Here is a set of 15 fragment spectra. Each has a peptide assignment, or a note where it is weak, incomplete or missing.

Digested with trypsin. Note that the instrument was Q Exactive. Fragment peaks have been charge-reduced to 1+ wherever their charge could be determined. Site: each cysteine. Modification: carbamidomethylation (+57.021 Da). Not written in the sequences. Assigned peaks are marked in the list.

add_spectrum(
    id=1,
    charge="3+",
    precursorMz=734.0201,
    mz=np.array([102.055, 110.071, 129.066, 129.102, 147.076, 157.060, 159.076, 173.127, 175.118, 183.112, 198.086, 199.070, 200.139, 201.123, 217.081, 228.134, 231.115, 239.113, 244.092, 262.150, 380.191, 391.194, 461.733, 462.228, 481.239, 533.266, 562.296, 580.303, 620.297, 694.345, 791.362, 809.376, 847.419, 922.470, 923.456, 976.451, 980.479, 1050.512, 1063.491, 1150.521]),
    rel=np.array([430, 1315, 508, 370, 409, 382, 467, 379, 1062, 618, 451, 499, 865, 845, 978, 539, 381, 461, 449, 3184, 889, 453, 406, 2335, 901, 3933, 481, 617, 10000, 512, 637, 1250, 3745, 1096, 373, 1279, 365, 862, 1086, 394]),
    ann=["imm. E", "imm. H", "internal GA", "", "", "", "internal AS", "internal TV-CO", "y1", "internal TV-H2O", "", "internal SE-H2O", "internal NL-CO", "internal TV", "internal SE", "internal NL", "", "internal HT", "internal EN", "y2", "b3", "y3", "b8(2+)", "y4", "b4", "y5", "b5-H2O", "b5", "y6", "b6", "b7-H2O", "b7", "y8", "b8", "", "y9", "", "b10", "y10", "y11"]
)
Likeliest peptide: LEHTVNN[Deamidated]LGASSENLSAAESR - fairly confident, 95% or LEHTVN[Deamidated]NLGASSENLSAAESR - doubtful, 5%
The doubt is over which residue is modified.

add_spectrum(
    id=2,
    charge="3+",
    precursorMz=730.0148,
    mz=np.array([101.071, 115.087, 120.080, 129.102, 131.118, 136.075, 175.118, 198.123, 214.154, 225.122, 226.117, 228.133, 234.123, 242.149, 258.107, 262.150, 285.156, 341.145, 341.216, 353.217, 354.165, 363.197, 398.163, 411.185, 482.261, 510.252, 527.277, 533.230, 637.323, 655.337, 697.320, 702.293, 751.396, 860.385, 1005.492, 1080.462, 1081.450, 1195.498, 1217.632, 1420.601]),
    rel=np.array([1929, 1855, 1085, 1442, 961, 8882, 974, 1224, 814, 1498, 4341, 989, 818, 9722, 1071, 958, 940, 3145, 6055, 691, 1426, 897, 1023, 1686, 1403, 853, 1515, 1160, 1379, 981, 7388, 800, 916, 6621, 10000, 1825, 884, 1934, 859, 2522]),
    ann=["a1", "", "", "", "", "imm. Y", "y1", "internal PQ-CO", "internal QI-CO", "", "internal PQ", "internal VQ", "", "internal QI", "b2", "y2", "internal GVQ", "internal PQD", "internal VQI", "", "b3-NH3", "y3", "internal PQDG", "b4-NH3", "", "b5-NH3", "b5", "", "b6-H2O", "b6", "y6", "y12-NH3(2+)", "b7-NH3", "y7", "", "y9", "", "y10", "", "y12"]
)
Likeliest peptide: QELGVQIPQDGYYGNYTSR - confident, 99%

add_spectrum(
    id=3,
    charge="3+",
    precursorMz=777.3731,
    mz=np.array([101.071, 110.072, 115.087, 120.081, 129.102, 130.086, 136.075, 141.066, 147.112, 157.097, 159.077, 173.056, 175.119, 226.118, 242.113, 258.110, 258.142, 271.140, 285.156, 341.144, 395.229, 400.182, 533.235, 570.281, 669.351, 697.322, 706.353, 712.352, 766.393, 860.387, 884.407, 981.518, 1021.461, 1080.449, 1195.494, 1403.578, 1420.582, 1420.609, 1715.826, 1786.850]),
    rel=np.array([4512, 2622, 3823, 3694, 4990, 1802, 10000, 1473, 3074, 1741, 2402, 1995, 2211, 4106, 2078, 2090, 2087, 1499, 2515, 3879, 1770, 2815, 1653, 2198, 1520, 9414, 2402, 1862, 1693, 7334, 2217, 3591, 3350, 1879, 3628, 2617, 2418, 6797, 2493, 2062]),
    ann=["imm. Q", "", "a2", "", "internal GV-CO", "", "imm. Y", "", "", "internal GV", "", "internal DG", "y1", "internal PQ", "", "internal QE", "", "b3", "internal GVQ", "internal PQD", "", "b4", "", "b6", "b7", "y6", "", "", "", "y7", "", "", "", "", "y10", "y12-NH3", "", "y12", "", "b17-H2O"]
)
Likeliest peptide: AAQELGVQIPQDGYYGNYTSR - fairly confident, 90%

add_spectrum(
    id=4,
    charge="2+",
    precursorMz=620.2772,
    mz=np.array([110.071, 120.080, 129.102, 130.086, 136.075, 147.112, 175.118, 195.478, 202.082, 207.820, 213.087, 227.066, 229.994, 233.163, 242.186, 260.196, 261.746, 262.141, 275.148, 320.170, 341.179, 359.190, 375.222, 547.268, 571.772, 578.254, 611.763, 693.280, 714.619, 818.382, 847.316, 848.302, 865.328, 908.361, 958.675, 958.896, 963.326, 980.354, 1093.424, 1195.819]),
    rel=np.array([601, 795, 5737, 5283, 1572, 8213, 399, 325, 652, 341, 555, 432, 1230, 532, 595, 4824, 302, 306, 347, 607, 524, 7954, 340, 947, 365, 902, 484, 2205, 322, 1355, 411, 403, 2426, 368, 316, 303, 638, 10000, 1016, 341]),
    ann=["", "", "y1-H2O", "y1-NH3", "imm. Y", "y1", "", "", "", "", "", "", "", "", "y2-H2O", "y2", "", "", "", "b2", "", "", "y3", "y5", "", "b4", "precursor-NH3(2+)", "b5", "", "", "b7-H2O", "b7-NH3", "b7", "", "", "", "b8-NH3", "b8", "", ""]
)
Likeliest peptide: RYEEDGDDLK - confident, 99%

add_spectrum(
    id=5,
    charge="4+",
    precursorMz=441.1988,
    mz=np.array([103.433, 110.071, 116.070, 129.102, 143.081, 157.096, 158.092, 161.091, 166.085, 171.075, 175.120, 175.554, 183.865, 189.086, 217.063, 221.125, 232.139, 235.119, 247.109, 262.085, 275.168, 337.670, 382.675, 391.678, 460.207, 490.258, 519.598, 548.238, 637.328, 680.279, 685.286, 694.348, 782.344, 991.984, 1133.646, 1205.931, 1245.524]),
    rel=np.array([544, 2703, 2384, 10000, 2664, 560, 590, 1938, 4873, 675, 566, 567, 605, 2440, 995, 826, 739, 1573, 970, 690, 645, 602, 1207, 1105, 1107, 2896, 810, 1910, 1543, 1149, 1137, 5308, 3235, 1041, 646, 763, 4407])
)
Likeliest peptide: unassigned

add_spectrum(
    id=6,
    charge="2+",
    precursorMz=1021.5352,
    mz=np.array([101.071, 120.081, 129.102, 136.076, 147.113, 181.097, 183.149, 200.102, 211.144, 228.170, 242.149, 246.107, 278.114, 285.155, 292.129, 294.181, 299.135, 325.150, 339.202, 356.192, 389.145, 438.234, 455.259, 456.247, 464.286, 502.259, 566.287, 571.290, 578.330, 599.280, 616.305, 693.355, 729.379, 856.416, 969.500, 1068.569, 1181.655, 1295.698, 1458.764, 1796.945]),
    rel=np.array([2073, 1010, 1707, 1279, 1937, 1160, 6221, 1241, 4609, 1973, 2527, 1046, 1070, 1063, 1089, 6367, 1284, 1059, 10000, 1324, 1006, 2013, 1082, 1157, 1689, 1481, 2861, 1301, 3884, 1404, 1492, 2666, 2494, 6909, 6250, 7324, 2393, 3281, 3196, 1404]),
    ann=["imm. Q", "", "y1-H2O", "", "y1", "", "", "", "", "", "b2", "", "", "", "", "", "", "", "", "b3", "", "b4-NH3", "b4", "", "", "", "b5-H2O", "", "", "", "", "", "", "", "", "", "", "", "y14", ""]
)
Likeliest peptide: IQNVEGIEVVAIN[Deamidated]DLTDAK - tentative, 45%

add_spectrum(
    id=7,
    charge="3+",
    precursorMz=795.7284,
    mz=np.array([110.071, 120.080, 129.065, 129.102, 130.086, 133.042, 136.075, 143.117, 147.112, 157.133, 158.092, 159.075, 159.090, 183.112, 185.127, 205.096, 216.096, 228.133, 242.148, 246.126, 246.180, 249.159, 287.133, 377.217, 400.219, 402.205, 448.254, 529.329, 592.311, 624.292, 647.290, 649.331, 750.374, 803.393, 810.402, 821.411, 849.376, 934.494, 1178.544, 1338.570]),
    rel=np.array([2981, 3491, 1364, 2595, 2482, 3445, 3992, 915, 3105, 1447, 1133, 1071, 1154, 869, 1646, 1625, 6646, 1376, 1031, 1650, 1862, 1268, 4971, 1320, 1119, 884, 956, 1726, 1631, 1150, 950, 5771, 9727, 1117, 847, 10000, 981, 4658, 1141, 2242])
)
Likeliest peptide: no peptide assigned

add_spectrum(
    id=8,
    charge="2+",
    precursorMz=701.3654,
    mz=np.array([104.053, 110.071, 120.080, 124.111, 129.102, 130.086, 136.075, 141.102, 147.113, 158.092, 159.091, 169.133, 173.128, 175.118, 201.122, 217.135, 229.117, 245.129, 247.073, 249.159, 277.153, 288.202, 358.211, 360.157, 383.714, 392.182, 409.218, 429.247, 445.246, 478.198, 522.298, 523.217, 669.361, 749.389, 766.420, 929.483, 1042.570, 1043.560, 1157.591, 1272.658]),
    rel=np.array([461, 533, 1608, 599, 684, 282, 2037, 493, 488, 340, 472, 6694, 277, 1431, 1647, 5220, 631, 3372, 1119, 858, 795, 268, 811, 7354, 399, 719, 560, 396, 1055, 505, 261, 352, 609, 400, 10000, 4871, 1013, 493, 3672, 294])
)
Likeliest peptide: no reliable match

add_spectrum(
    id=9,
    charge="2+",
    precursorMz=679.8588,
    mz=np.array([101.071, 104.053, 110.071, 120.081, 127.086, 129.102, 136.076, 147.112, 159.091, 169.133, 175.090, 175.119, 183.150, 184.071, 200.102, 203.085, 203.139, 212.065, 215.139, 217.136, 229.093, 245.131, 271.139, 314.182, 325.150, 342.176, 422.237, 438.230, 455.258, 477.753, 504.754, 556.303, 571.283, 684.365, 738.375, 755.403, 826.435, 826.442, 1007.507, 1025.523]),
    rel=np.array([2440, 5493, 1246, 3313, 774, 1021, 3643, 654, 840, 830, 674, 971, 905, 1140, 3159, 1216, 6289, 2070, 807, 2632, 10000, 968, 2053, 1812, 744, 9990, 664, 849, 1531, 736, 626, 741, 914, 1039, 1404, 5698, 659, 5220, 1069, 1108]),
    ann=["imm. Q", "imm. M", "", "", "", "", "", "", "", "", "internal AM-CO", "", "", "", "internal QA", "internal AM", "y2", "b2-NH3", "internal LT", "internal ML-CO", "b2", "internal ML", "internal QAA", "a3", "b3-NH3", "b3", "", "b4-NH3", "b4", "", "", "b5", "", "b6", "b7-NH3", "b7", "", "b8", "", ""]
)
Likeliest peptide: NNILTQAAQAMLA - confident, 99%

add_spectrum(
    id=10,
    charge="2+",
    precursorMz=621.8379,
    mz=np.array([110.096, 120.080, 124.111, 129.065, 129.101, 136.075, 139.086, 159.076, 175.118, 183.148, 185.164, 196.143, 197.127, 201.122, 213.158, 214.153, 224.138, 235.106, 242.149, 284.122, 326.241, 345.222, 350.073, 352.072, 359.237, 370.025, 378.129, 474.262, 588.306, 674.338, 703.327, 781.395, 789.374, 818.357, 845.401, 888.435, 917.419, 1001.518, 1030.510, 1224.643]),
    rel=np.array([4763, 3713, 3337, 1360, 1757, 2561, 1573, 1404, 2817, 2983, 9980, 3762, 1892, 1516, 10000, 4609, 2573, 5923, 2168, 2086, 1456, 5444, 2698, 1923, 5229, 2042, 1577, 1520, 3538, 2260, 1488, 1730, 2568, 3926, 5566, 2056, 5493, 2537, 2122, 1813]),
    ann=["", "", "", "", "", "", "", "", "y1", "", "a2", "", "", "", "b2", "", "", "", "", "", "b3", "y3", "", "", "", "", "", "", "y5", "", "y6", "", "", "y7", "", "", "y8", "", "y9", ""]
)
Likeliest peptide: VLIVDDQN[Deamidated]GIR - fairly confident, 95%

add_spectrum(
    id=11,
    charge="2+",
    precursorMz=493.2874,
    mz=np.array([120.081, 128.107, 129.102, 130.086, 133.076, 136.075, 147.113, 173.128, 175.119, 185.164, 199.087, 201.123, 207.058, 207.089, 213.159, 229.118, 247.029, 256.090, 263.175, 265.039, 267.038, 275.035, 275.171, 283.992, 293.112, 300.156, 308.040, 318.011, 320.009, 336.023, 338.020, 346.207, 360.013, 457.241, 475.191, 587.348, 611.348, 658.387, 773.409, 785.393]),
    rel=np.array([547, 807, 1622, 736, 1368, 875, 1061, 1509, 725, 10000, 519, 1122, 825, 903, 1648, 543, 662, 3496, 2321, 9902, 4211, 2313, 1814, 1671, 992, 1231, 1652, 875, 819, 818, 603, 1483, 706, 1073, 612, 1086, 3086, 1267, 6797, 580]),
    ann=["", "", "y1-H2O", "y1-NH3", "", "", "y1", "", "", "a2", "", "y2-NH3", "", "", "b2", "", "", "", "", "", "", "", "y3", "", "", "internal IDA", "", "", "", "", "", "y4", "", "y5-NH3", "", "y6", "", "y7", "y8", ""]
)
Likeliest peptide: VIDAIQAGAK - confident, 99%

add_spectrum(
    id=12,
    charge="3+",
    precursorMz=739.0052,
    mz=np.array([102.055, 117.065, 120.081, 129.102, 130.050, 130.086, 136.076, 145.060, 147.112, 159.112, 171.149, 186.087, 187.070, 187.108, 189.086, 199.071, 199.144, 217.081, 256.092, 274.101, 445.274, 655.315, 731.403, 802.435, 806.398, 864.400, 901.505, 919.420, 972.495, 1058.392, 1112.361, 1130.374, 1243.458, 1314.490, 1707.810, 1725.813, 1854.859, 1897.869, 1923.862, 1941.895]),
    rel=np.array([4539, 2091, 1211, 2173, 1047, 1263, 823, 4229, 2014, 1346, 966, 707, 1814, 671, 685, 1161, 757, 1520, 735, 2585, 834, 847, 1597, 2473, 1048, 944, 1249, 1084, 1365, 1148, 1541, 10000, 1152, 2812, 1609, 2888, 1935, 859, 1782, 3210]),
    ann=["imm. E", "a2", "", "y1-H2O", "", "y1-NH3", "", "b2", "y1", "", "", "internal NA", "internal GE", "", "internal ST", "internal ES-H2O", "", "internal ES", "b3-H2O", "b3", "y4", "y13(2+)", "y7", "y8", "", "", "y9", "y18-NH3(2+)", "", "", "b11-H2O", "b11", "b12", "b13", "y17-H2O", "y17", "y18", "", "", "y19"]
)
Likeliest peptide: SGESEDSTIADIAVATNAGQIK + a calcium ion in place of two protons (+37.947 Da) (site open) - fairly confident, 90%

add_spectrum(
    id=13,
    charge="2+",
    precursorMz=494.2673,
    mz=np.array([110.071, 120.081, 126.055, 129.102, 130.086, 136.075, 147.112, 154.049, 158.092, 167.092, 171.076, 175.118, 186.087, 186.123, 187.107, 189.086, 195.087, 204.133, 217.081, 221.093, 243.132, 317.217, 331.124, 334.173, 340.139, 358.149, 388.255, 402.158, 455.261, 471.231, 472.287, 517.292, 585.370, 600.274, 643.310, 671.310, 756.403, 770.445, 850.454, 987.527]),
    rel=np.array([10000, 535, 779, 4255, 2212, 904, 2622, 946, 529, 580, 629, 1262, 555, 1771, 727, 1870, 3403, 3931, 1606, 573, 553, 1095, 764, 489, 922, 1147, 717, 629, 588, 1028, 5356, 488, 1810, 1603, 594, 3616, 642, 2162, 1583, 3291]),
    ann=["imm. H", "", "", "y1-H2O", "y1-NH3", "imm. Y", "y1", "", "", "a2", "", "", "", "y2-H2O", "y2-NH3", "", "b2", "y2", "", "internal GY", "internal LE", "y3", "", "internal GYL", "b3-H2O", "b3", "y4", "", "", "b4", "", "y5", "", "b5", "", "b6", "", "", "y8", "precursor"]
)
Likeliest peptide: HGYLEALGK - confident, 99%

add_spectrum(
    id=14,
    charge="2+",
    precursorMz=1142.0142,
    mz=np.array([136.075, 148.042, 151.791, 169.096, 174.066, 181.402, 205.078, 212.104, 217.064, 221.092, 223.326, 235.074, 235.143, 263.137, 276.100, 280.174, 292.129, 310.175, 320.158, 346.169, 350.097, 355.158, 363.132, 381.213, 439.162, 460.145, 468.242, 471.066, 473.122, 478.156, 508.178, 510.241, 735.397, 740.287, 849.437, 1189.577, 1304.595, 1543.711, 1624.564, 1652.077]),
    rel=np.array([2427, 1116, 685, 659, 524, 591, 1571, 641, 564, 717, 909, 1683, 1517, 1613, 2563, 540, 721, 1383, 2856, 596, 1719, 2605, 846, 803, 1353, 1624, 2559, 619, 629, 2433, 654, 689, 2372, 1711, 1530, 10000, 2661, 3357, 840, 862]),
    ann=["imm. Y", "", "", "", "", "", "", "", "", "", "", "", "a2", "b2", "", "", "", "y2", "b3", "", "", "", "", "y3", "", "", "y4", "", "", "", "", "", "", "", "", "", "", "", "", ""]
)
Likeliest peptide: VYGPM[Oxidation]DDPLDGPNGEAGLSAYK as its M+1 isotope - doubtful, 20% or VYGPM[Oxidation]DDPLDGPN[Deamidated]GEAGLSAYK - doubtful, 20% or VYGP[Oxidation]MDDPLDGPNGEAGLSAYK as its M+1 isotope - doubtful, 5% or VYGPMDDP[Oxidation]LDGPNGEAGLSAYK as its M+1 isotope - doubtful, 5%

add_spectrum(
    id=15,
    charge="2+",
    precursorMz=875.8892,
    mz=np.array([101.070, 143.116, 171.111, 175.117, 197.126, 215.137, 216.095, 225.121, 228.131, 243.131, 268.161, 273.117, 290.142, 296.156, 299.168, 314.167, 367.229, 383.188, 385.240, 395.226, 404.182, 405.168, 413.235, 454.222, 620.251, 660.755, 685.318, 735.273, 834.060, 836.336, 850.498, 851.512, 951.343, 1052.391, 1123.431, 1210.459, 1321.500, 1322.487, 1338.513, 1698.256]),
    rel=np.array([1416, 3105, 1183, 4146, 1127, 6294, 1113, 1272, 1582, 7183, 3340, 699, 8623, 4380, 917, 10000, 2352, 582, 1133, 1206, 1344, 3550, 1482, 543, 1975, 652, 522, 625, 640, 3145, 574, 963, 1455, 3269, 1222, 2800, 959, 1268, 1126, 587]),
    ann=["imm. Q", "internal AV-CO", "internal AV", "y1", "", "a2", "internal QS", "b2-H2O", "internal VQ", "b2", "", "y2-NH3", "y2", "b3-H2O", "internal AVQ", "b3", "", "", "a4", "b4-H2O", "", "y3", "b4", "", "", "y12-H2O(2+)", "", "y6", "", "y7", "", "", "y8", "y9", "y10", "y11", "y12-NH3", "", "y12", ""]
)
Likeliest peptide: ELAVQSATDTNTDN[Deamidated]DR - tentative, 60% or ELAVQSATDTN[Deamidated]TDNDR - doubtful, 35%
The doubt is over which residue is modified.